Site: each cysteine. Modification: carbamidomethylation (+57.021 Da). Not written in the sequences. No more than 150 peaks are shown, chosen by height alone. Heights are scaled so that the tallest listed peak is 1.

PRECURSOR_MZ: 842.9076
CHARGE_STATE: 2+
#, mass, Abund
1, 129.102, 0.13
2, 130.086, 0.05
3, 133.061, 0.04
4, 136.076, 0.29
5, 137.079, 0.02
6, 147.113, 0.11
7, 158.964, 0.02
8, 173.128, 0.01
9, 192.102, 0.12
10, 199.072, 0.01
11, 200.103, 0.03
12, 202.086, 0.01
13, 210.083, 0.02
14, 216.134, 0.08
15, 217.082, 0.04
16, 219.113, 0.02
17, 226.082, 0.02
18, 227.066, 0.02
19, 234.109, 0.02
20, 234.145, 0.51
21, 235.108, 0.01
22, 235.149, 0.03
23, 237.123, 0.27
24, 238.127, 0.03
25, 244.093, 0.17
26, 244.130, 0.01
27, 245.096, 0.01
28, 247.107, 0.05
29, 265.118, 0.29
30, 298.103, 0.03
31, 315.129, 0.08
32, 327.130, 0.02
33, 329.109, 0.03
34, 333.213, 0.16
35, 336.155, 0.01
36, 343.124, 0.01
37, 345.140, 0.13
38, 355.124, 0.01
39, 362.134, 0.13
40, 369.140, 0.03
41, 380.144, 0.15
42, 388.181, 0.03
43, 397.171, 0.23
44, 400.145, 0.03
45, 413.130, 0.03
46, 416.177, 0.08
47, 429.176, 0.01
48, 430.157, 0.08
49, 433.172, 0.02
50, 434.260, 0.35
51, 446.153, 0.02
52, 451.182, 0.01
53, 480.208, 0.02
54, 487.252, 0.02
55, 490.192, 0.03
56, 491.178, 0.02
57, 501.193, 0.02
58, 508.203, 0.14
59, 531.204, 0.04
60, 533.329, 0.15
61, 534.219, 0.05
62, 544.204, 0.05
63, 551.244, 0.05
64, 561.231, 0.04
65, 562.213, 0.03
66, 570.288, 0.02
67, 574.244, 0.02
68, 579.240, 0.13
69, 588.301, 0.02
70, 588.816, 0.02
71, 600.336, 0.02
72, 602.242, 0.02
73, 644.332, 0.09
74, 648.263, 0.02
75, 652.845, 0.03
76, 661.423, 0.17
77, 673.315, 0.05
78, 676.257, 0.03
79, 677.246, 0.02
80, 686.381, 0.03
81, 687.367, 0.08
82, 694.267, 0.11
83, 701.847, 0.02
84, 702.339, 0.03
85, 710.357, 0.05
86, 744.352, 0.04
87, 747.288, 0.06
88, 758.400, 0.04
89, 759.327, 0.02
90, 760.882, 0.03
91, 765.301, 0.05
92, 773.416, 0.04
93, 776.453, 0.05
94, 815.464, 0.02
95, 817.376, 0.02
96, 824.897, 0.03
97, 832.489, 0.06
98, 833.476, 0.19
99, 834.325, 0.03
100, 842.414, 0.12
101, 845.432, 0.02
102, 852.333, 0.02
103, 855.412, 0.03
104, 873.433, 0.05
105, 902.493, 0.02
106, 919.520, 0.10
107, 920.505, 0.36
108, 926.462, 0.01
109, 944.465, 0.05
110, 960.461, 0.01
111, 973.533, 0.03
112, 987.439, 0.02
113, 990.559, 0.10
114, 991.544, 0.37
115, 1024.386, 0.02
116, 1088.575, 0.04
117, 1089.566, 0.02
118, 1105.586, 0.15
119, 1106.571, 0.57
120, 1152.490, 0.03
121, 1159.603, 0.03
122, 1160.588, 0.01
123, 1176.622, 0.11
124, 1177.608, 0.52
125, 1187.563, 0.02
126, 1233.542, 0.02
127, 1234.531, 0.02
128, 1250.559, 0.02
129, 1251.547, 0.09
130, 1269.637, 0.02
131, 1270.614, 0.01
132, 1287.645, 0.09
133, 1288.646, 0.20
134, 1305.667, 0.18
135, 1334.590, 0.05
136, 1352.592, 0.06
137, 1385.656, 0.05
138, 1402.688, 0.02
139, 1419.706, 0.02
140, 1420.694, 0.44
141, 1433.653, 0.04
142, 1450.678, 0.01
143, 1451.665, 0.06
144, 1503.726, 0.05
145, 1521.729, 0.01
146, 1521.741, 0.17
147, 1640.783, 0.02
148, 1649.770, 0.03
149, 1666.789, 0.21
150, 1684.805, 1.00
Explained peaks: 1684.805 precursor+, 1106.571 y11+, 1177.608 y12+, 234.145 y2+, 1420.694 y14+, 991.544 y10+, 920.505 y9+, 434.260 y4+, 265.118 b2+, 136.076 imm. Y, 237.123 a2+, 1288.646 y13-NH3+, 833.476 y8+, 1305.667 y13+, 1521.741 y15+, 244.093 int. DQ, 661.423 y6+, 333.213 y3+, 380.144 b3+, 533.329 y5+, 508.203 b4+, 129.102 y1-H2O+, 362.134 b3-H2O+, 579.240 b5+, 345.140 int. TDQ, 147.113 y1+, 694.267 b6+, 1251.547 b12+, 1287.645 y13-H2O+, 644.332 y13-H2O++, 315.129 int. DQA, 216.134 y2-H2O+, 430.157 int. DQAD, 416.177 int. TDQA, 1451.665 b14+, 1352.592 b13+, 747.288 b7-H2O+, 1503.726 y15-H2O+, 776.453 y7+, 130.086 y1-NH3+, 1334.590 b13-H2O+, 551.244 a5+, 765.301 b7+, 247.107 b2-H2O+, 561.231 b5-H2O+, 1433.653 b14-H2O+, 217.082 int. TD, 676.257 b6-H2O+, 1159.603 y12-H2O+, 235.149 y2+ M+1, 1152.490 b11+, 834.325 b8-H2O+, 238.127 a2+ M+1, 490.192 b4-H2O+, 200.103 int. QA, 388.181 int. SGN(+0.98)K, 973.533 y10-H2O+, 562.213 b5-NH3+, 702.339 y14-NH3++, 701.847 y14-H2O++, 902.493 y9-H2O+, 677.246 b6-NH3+, 480.208 a4+, 137.079 imm. Y M+1, 852.333 b8+, 491.178 b4-NH3+, 1024.386 b10+, 327.130 int. TDQ-H2O, 1233.542 b12-H2O+, 815.464 y8-H2O+, 1402.688 y14-H2O+, 244.130 int. N(+0.98)K, 245.096 int. DQ M+1, 1160.588 y12-NH3+, 199.072 int. TD-H2O
Peptide: YTDQADASGN(+0.98)KVTVSK
Match confidence: secure, 99%
Alternatives: none
Elemental formula: C70H113N19O29; Explained intensity: 76%; Backbone bonds with an ion: 15 of 15; Protein's organism: Nitrososphaera viennensis; Measured neutral mass: 1683.801 Da

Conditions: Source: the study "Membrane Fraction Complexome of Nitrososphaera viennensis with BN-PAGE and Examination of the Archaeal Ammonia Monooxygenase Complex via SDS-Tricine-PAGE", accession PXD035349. The material is from Nitrososphaera viennensis EN76. Recorded for this sample: strain: EN76; material: membrane fraction; medium: freshwater medium with ammonium chloride and pyruvate; setting: continuous bioreactor culture; extract: n-dodecyl-beta-D-maltoside solubilised membrane proteins, gel bands. Cleavage enzyme: trypsin. Spectrometer: Q Exactive HF. Processing: isotope clusters collapsed and converted to charge 1; other peaks left as measured.